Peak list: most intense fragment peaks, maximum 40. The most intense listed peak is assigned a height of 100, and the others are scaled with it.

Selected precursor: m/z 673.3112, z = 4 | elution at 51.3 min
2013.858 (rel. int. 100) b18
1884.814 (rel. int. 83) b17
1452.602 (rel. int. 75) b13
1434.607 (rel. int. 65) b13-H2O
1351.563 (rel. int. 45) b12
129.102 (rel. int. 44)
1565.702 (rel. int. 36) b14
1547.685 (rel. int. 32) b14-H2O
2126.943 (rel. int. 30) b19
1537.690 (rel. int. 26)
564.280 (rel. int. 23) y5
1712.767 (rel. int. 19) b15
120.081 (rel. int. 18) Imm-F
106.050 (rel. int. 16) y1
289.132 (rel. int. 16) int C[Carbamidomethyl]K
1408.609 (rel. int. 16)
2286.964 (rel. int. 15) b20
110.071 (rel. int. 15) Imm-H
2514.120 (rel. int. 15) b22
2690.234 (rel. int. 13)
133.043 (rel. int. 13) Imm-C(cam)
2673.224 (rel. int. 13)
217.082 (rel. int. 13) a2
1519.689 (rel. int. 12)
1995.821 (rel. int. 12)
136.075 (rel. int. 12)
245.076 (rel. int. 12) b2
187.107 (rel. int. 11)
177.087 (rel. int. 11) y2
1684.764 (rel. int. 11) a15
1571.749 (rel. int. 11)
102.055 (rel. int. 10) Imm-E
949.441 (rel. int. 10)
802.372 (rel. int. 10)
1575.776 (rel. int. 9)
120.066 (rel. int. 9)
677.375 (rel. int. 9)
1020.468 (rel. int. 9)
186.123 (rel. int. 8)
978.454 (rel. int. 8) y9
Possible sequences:
1. DESHAGC[Carbamidomethyl]EKSLHTLFGDELC[Carbamidomethyl]KVAS, high
Mods: carbamidomethylation on C7 and carbamidomethylation on C20; Error: +1.7 ppm; Intensity explained: 74%; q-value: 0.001; Neutral mass: 2689.216 Da; Order not fixed by the main ion series: D1-E2, S3-H12, G16-D17, K21-V22

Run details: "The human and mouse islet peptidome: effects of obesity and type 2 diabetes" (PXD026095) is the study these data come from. The study covers Homo sapiens and Mus musculus. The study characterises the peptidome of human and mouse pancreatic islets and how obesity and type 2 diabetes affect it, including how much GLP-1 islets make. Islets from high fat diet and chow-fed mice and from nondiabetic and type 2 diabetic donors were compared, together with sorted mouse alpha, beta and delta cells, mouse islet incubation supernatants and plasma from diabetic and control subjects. Which protease was used? None; the peptides were measured undigested. The spectra were recorded on Q Exactive.